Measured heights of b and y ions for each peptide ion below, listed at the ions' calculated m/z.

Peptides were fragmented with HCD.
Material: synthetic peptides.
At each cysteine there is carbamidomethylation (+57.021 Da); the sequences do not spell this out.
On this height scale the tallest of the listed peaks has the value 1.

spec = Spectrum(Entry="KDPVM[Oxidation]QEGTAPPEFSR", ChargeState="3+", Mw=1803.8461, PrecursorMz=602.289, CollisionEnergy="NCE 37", ms2=[(732.367, 1.00, "y(6)"), (635.315, 0.97, "y(5)"), (366.687, 0.54, "y(6)^2"), (318.161, 0.23, "y(5)^2"), (409.219, 0.19, "y(3)"), (715.344, 0.15, "b(6)"), (538.262, 0.14, "y(4)"), (440.250, 0.13, "b(4)"), (803.405, 0.12, "y(7)"), (961.474, 0.12, "y(9)"), (244.129, 0.11, "b(2)"), (175.119, 0.10, "y(1)"), (587.286, 0.06, "b(5)"), (1073.493, 0.05, "b(10)"), (294.147, 0.04, "b(5)^2"), (901.408, 0.04, "b(8)"), (844.387, 0.04, "b(7)"), (904.452, 0.04, "y(8)"), (262.151, 0.04, "y(2)"), (358.176, 0.04, "b(6)^2"), (1002.456, 0.03, "b(9)"), (341.182, 0.03, "b(3)"), (422.697, 0.02, "b(7)^2"), (1090.516, 0.02, "y(10)")])

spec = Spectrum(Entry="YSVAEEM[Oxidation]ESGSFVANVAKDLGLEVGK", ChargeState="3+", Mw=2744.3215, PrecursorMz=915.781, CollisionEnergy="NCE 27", ms2=[(1198.586, 1.00, "y(23)^2"), (1163.068, 0.95, "y(22)^2"), (895.986, 0.90, "y(18)^2"), (1098.546, 0.89, "y(21)^2"), (1034.025, 0.73, "y(20)^2"), (960.507, 0.69, "y(19)^2"), (251.103, 0.56, "b(2)"), (852.470, 0.44, "y(17)^2"), (421.208, 0.35, "b(4)"), (350.171, 0.34, "b(3)"), (1029.594, 0.30, "y(10)"), (303.203, 0.28, "y(3)"), (204.134, 0.27, "y(2)"), (602.351, 0.20, "y(6)"), (830.462, 0.19, "y(8)"), (432.245, 0.18, "y(4)"), (657.375, 0.17, "y(13)^2"), (1248.120, 0.17, "y(24)^2"), (715.435, 0.17, "y(7)"), (1313.742, 0.16, "y(13)"), (550.251, 0.15, "b(5)"), (958.557, 0.12, "y(9)"), (679.293, 0.11, "b(6)"), (621.856, 0.11, "y(12)^2"), (1291.636, 0.10, "y(25)^2"), (780.443, 0.09, "y(15)^2"), (823.959, 0.09, "y(16)^2"), (1242.705, 0.07, "y(12)"), (706.909, 0.07, "y(14)^2"), (955.371, 0.07, "b(8)"), (515.301, 0.07, "y(10)^2"), (1128.662, 0.07, "y(11)"), (147.113, 0.05, "y(1)"), (1412.811, 0.05, "y(14)"), (826.329, 0.05, "b(7)"), (545.329, 0.04, "y(5)"), (1042.403, 0.04, "b(9)"), (1559.879, 0.03, "y(15)"), (564.835, 0.03, "y(11)^2"), (479.782, 0.02, "y(9)^2"), (1333.525, 0.02, "b(12)"), (1186.457, 0.02, "b(11)"), (1432.594, 0.02, "b(13)"), (1157.549, 0.02, "b(22)^2"), (1503.631, 0.01, "b(14)")])

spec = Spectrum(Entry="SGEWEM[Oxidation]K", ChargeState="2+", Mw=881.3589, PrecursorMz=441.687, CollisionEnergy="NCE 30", ms2=[(609.270, 1.00, "y(4)"), (145.061, 0.92, "b(2)"), (294.148, 0.70, "y(2)"), (795.334, 0.34, "y(6)"), (423.191, 0.30, "y(3)"), (738.313, 0.30, "y(5)"), (274.103, 0.29, "b(3)"), (147.113, 0.25, "y(1)"), (305.139, 0.07, "y(4)^2"), (460.183, 0.05, "b(4)"), (589.225, 0.03, "b(5)"), (398.171, 0.02, "y(6)^2")])

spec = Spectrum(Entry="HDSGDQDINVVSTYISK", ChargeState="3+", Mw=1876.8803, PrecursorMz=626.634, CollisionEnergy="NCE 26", ms2=[(755.259, 1.00, "b(7)"), (797.440, 0.84, "y(7)"), (698.372, 0.60, "y(6)"), (1010.552, 0.40, "y(9)"), (982.386, 0.39, "b(9)"), (541.231, 0.26, "b(10)^2"), (868.343, 0.25, "b(8)"), (896.509, 0.20, "y(8)"), (434.675, 0.15, "b(8)^2"), (378.133, 0.15, "b(7)^2"), (1081.454, 0.11, "b(10)"), (640.232, 0.11, "b(6)"), (512.174, 0.10, "b(5)"), (491.697, 0.09, "b(9)^2"), (611.340, 0.09, "y(5)"), (234.145, 0.08, "y(2)"), (347.229, 0.05, "y(3)"), (510.292, 0.05, "y(4)"), (147.113, 0.05, "y(1)"), (320.620, 0.04, "b(6)^2"), (253.093, 0.04, "b(2)"), (813.404, 0.03, "y(15)^2"), (397.147, 0.02, "b(4)"), (399.224, 0.02, "y(7)^2"), (590.765, 0.02, "b(11)^2"), (634.281, 0.01, "b(12)^2"), (448.758, 0.01, "y(8)^2"), (1123.636, 0.01, "y(10)")])

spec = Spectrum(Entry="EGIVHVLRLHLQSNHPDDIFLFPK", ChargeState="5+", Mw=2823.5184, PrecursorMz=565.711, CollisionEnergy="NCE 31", ms2=[(244.166, 1.00, "y(2)"), (391.234, 0.35, "y(3)"), (546.292, 0.31, "y(9)^2"), (504.318, 0.24, "y(4)"), (147.113, 0.18, "y(1)"), (651.386, 0.18, "y(5)"), (687.692, 0.08, "b(18)^3"), (879.497, 0.06, "y(7)"), (326.197, 0.04, "y(5)^2"), (649.350, 0.04, "b(17)^3"), (715.359, 0.04, "y(12)^2"), (994.524, 0.04, "y(8)"), (725.387, 0.03, "b(19)^3"), (187.071, 0.03, "b(2)"), (763.755, 0.03, "y(19)^3"), (1091.577, 0.03, "y(9)"), (798.952, 0.02, "b(14)^2"), (779.388, 0.02, "y(13)^2"), (252.663, 0.02, "y(4)^2"), (423.259, 0.02, "b(11)^3"), (300.155, 0.02, "b(3)"), (196.121, 0.01, "y(3)^2")])

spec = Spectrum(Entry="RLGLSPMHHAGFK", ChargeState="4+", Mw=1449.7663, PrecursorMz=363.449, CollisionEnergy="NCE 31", ms2=[(440.298, 1.00, "b(4)"), (327.214, 0.93, "b(3)"), (559.299, 0.32, "y(5)"), (462.729, 0.31, "y(8)^2"), (348.682, 0.25, "y(6)^2"), (696.358, 0.25, "y(6)"), (422.240, 0.24, "y(4)"), (414.203, 0.20, "y(7)^2"), (147.113, 0.18, "y(1)"), (308.822, 0.16, "y(8)^3"), (351.203, 0.14, "y(3)"), (527.330, 0.13, "b(5)"), (827.398, 0.10, "y(7)"), (270.192, 0.07, "b(2)"), (506.245, 0.07, "y(9)^2"), (294.181, 0.06, "y(2)"), (280.153, 0.06, "y(5)^2"), (264.169, 0.03, "b(5)^2"), (337.832, 0.02, "y(9)^3"), (924.451, 0.01, "y(8)"), (211.624, 0.01, "y(4)^2"), (892.482, 0.01, "b(8)")])

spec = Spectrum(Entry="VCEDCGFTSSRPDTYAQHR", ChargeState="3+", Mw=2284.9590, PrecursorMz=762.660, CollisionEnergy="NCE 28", ms2=[(1013.937, 1.00, "y(17)^2"), (949.416, 0.56, "y(16)^2"), (811.887, 0.40, "y(14)^2"), (891.902, 0.39, "y(15)^2"), (260.106, 0.34, "b(2)"), (709.842, 0.29, "y(12)^2"), (1093.953, 0.23, "y(18)^2"), (659.318, 0.13, "y(11)^2"), (783.376, 0.11, "y(13)^2"), (775.385, 0.08, "y(6)"), (389.149, 0.06, "b(3)"), (175.119, 0.06, "y(1)"), (987.464, 0.05, "y(8)"), (504.176, 0.05, "b(4)"), (615.802, 0.05, "y(10)^2"), (572.286, 0.04, "y(9)^2"), (440.236, 0.01, "y(3)"), (511.274, 0.01, "y(4)")])

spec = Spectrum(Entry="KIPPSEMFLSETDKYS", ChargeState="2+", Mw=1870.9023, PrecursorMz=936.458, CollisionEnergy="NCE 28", ms2=[(815.869, 1.00, "y(14)^2"), (883.937, 0.09, "b(15)^2"), (242.186, 0.04, "b(2)"), (397.208, 0.03, "y(3)"), (269.113, 0.03, "y(2)"), (829.357, 0.02, "y(7)"), (613.283, 0.02, "y(5)"), (930.475, 0.02, "b(8)"), (767.343, 0.02, "y(13)^2"), (1089.510, 0.02, "y(9)"), (512.235, 0.01, "y(4)"), (339.239, 0.01, "b(3)"), (1475.709, 0.01, "b(13)")])

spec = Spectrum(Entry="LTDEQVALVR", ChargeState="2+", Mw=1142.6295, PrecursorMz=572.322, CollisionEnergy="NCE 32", ms2=[(929.505, 1.00, "y(8)"), (458.309, 0.43, "y(4)"), (557.377, 0.42, "y(5)"), (685.436, 0.37, "y(6)"), (1030.553, 0.36, "y(9)"), (814.478, 0.31, "y(7)"), (215.139, 0.19, "b(2)"), (175.119, 0.13, "y(1)"), (387.271, 0.12, "y(3)"), (274.187, 0.10, "y(2)"), (330.166, 0.07, "b(3)"), (459.209, 0.04, "b(4)"), (587.267, 0.03, "b(5)"), (515.780, 0.01, "y(9)^2"), (686.336, 0.01, "b(6)"), (757.373, 0.01, "b(7)")])

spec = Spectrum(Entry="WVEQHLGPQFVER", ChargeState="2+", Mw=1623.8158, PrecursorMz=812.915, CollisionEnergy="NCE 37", ms2=[(832.431, 1.00, "y(7)"), (945.515, 0.53, "y(8)"), (175.119, 0.29, "y(1)"), (1082.574, 0.29, "y(9)"), (775.410, 0.27, "y(6)"), (286.155, 0.13, "b(2)"), (1339.675, 0.10, "y(11)"), (541.791, 0.08, "y(9)^2"), (550.298, 0.07, "y(4)"), (1210.633, 0.06, "y(10)"), (680.315, 0.06, "b(5)")])